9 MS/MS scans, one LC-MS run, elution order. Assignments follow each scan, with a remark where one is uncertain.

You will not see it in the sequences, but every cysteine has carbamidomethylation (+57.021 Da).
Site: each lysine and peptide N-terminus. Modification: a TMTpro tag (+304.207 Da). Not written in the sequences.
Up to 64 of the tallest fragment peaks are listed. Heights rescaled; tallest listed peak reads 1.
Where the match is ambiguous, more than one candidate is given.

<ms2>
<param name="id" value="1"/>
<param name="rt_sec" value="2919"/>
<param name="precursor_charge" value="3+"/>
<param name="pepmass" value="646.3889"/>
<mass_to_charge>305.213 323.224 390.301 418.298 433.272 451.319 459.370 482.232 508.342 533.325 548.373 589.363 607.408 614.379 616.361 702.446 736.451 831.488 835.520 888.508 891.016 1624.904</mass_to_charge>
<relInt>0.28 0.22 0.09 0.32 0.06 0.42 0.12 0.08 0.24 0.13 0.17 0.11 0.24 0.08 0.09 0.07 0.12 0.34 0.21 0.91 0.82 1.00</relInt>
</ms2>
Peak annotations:
451.319 → y1 +K
508.342 → y2 +G
607.408 → y3 +V
736.451 → y4 +E
835.520 → y5 +V
418.298 → b1 +L
589.363 → b3 +NG
702.446 → b4 +L
831.488 → b5 +E
390.301 → a1
305.213 → intact tag
First choice: LNGLENRVEVGK selected as M+1 0.99
Elemental formula: C72[13C]14H148N20[15N]4O25
Calculated mass: 1935.1399 Da
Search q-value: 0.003
From protein: Filamin-B (FLNB, O75369)
Precursor neutral mass: 1936.145 Da (M+1 peak)

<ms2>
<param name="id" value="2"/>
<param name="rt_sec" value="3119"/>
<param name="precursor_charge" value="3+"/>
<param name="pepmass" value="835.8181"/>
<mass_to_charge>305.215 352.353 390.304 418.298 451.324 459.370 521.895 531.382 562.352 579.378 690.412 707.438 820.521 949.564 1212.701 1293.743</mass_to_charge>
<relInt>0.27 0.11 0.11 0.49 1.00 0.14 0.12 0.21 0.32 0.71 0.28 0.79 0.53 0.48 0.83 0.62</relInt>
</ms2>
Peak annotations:
451.324 → y1 +K
579.378 → y2 +Q
707.438 → y3 +Q
820.521 → y4 +I
949.564 → y5 +E
418.298 → b1 +L
531.382 → b2 +L
1212.701 → b8
562.352 → y2-NH3
690.412 → y3-NH3
390.304 → a1
305.215 → intact tag
First choice: LLGRQQPDTELEIQQK selected as M+1 0.99
Elemental formula: C97[13C]14H188N26[15N]4O34
Calculated mass: 2503.4255 Da
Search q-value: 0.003
From protein: Isoleucine--tRNA ligase, mitochondrial (IARS2, Q9NSE4)
Precursor neutral mass: 2504.432 Da (M+1 peak)

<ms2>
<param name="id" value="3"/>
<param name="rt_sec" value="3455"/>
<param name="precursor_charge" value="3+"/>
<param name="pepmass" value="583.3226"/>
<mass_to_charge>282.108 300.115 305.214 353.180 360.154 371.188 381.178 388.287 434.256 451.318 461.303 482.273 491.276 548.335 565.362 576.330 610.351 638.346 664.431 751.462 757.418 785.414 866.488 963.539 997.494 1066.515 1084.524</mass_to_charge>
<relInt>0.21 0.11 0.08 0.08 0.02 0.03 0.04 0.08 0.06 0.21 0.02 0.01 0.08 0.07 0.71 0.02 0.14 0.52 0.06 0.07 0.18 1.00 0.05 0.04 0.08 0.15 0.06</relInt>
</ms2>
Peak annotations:
451.318 → y1 +K
565.362 → y2 +N
664.431 → y3 +V
751.462 → y4 +S
866.488 → y5 +D
963.539 → y6 +P
482.273 → y6 2+
434.256 → b1 +Q(+0.98)
491.276 → b2 +G
638.346 → b3 +F
785.414 → b4 +F
997.494 → b6 +PD
1084.524 → b7 +S
548.335 → y2-NH3
1066.515 → b7-H2O
610.351 → a3
757.418 → a4
360.154 → int. FPD
305.214 → intact tag
First choice: Q(+0.98)GFFPDSVNK 0.99
Elemental formula: C68[13C]14H124N14[15N]4O23
Calculated mass: 1746.9438 Da
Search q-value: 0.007
From protein: Apolipoprotein B-100 (APOB, P04114)
Precursor neutral mass: 1746.946 Da

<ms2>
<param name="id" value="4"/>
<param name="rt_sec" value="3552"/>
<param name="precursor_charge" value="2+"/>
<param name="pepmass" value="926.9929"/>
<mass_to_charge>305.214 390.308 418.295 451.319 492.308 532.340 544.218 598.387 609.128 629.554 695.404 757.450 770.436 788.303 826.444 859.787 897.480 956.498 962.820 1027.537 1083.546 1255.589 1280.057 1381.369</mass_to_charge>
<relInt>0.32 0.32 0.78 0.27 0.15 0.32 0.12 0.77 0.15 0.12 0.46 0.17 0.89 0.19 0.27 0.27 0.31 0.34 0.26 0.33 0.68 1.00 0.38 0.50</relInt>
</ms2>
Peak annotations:
451.319 → y1 +K
598.387 → y2 +F
770.436 → y4 +GD
956.498 → y6 +AD
1027.537 → y7 +A
418.295 → b1 +I
532.340 → b2 +N
695.404 → b3 +Y
826.444 → b4 +M
897.480 → b5 +A
1083.546 → b7 +AD
1255.589 → b9 +GD
305.214 → intact tag
First choice: INYMAADGDFK 0.99
Elemental formula: C71[13C]14H131N15[15N]4O24S
Calculated mass: 1851.9686 Da
From protein: Galectin-1 (LGALS1, P09382)
Precursor neutral mass: 1851.971 Da
Termini: one end was not made by the enzyme

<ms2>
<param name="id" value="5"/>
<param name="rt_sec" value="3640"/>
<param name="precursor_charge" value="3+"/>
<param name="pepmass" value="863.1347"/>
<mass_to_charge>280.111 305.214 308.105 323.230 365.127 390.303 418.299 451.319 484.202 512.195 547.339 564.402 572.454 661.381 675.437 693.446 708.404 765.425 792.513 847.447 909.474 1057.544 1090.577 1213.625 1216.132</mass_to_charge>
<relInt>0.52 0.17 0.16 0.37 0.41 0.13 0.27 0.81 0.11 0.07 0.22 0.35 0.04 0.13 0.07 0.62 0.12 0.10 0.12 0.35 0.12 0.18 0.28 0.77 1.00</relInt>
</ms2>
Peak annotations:
451.319 → y1 +K
708.404 → y3 +PC
765.425 → y4 +G
909.474 → y6 +GS
418.299 → b1 +L
547.339 → b2 +E
661.381 → b3 +N
847.447 → b5 +GE
390.303 → a1
305.214 → intact tag
First choice: LENGEIETIARFGSGPCK selected as M+1 0.90
Elemental formula: C100[13C]14H186N26[15N]4O35S
Calculated mass: 2585.3769 Da
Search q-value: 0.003
From protein: Adipocyte plasma membrane-associated protein (APMAP, Q9HDC9)
Precursor neutral mass: 2586.382 Da (M+1 peak)

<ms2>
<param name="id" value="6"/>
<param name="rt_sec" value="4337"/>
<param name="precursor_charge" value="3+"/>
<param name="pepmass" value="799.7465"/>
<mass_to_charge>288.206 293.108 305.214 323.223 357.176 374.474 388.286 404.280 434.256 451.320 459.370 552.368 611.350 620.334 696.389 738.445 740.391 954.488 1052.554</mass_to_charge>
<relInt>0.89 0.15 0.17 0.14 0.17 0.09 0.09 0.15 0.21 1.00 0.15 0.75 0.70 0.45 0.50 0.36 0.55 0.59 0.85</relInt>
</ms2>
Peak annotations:
451.320 → y1 +K
611.350 → y2 +C
740.391 → y3 +E
954.488 → y5 +DV
434.256 → b1 +E
620.334 → b2 +W
305.214 → intact tag
First choice: EWPGYGSTLFDVECK selected as M+1 0.90
Elemental formula: C97[13C]14H164N20[15N]4O32S
Calculated mass: 2395.2015 Da
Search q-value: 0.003
From protein: Unconventional myosin-X (MYO10, Q9HD67)
Precursor neutral mass: 2396.218 Da (M+1 peak)

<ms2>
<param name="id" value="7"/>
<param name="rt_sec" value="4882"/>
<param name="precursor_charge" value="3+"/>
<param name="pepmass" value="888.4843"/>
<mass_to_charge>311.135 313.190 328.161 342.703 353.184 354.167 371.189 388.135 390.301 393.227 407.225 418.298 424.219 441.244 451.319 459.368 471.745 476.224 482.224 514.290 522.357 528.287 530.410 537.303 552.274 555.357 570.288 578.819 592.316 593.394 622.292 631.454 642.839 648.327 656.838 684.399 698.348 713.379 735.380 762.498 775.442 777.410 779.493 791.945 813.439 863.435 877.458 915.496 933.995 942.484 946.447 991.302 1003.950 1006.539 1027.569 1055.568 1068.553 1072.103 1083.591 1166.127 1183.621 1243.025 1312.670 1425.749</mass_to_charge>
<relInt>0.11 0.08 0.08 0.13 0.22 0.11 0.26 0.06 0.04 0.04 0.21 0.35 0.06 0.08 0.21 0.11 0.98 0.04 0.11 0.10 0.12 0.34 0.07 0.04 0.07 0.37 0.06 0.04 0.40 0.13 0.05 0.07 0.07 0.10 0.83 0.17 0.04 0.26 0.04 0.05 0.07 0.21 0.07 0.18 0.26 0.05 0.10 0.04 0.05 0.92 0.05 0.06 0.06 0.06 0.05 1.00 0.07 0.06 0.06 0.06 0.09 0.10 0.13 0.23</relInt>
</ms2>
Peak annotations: -
First choice: not identified
Precursor neutral mass: 2662.431 Da

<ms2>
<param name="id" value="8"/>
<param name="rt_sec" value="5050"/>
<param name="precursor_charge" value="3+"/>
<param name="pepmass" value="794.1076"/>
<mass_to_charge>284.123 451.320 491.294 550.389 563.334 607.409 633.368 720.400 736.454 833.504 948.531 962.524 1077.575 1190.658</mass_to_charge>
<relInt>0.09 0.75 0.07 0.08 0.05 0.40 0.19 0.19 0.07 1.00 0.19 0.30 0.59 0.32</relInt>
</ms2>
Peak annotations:
451.320 → y1 +K
550.389 → y2 +V
607.409 → y3 +G
736.454 → y4 +E
833.504 → y5 +P
948.531 → y6 +D
1077.575 → y7 +E
1190.658 → y8 +L
491.294 → b1 +W
633.368 → b3 +AA
720.400 → b4 +S
962.524 → b6 +LE
284.123 → int. PEG
First choice: WAASLENLLEDPEGVK selected as M+1 0.99
Elemental formula: C95[13C]14H173N21[15N]4O33
Calculated mass: 2378.2979 Da
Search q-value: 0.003
From protein: Regulator of G-protein signaling 10 (RGS10, O43665)
Precursor neutral mass: 2379.301 Da (M+1 peak)

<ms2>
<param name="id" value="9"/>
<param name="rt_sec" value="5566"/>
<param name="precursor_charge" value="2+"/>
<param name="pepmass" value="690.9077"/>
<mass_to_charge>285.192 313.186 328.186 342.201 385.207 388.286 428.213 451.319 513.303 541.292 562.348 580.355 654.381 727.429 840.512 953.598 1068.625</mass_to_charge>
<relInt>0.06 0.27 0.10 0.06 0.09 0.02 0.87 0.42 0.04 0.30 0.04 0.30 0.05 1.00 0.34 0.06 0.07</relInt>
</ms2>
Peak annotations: -
First choice: none found
Precursor neutral mass: 1379.801 Da

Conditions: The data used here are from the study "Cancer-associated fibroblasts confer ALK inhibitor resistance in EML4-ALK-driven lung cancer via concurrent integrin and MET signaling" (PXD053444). The sample analysed here came from Homo sapiens. Experimental condition: run type: fraction series; extract: whole proteome (no phospho-enrichment); tmt channels: vehicle (DMSO) or ALK inhibitor (AL1), monoculture or coculture with fibroblasts, 4 replicates each; fraction: 16. Digestion enzyme: trypsin. Acquisition instrument: Q Exactive.